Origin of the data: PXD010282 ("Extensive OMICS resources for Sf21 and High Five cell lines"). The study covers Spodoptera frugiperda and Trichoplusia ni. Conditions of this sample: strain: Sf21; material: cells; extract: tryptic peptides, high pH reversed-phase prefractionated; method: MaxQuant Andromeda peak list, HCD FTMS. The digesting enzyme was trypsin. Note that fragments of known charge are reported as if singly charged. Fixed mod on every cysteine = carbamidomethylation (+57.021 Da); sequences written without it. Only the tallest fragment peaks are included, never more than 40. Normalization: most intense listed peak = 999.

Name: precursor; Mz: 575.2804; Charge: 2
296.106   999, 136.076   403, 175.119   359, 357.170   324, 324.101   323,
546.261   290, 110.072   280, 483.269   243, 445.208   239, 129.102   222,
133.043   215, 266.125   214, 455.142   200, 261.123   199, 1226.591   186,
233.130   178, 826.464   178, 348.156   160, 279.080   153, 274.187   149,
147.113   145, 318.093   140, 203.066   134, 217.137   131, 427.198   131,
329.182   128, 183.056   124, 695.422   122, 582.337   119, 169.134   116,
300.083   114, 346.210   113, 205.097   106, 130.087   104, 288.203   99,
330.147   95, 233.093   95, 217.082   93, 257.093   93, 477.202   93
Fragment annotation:
y1+ +K 147.113
y3+ +QA 346.210
y4+ +H 483.269
y5+ +V 582.337
y6+ +L 695.422
y7+ +M 826.464
b2+ +CY 324.101
b3+ +M 455.142
y1-H2O+ 129.102
y1-NH3+ 130.087
y3-NH3+ 329.182
a1+ 133.043
a2+ 296.106
internal HQ 266.125
H immonium 110.072
Y immonium 136.076
Shortlist: {"CYMLVHQAK": 0.99}
Error: -0.7 ppm | Intensity explained: 51% | Cleavages seen: 6 of 8 | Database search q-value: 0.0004 | Neutral mass: 1148.546 Da